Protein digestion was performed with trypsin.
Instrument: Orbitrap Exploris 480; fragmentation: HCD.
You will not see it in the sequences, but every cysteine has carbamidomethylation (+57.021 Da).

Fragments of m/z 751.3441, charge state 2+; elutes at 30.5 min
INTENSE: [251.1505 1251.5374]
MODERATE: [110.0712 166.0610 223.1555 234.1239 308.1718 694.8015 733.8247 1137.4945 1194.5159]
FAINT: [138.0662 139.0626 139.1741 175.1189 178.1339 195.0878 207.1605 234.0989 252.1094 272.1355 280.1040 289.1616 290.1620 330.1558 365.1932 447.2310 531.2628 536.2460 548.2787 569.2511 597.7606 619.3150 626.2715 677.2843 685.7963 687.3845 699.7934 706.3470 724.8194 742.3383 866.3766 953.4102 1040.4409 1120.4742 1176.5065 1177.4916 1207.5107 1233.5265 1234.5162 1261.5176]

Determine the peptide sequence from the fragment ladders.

The precursor at m/z 751.3441 with charge 2+ has a neutral mass of 1500.674 Da.

Stepping through the y ions from the C-terminus, beginning from water plus a proton (19.018):
y1 175.1189: +156.1011 = R
y2 289.1616: +114.0427 = N
y4 447.2310: +158.0694 = a gap consistent with A + S, or G + T
y5 548.2787: +101.0477 = T
y6 619.3150: +71.0363 = A
y7 706.3470: +87.0320 = S
y8 866.3766: +160.0296 = C(+57.02)
y9 953.4102: +87.0336 = S
y10 1040.4409: +87.0307 = S
y11 1137.4945: +97.0536 = P
y12 1194.5159: +57.0214 = G
y13 1251.5374: +57.0215 = G
Difference between MH+ and the last y ion: 250.14 = a gap consistent with H + L/I

b ions in order from the N-terminus, measured from a proton (1.007):
b2 251.1505: +250.1432 = a gap consistent with H + L/I
b3 308.1718: +57.0213 = G
b4 365.1932: +57.0214 = G

These steps get as far as {250.1432}GGPSSCSAT{158.0694}NR, leaving the gaps open.

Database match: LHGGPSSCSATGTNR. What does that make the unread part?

- LH: calculated 250.143, observed 250.1432
- GT: calculated 158.069, observed 158.0694
The peptide's calculated mass is 1500.674 Da.

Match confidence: 99%
Fragment annotation:
m/z 175.1189: y1
m/z 289.1616: y2
m/z 447.2310: y4
m/z 548.2787: y5
m/z 619.3150: y6
m/z 706.3470: y7
m/z 866.3766: y8
m/z 953.4102: y9
m/z 1040.4409: y10
m/z 1137.4945: y11
m/z 569.2511: y11^2+
m/z 1194.5159: y12
m/z 597.7606: y12^2+
m/z 1251.5374: y13
m/z 626.2715: y13^2+
m/z 694.8015: y14^2+
m/z 251.1505: b2
m/z 308.1718: b3
m/z 365.1932: b4
m/z 272.1355: y2-NH3
m/z 1120.4742: y11-NH3
m/z 1176.5065: y12-H2O
m/z 1177.4916: y12-NH3
m/z 1233.5265: y13-H2O
m/z 1234.5162: y13-NH3
m/z 685.7963: y14-H2O^2+
m/z 290.1620: b3-H2O
m/z 531.2628: b6-H2O
m/z 223.1555: a2
m/z 742.3383: precursor-H2O^2+
m/z 195.0878: internal HG
m/z 252.1094: internal HGG
m/z 110.0712: immonium H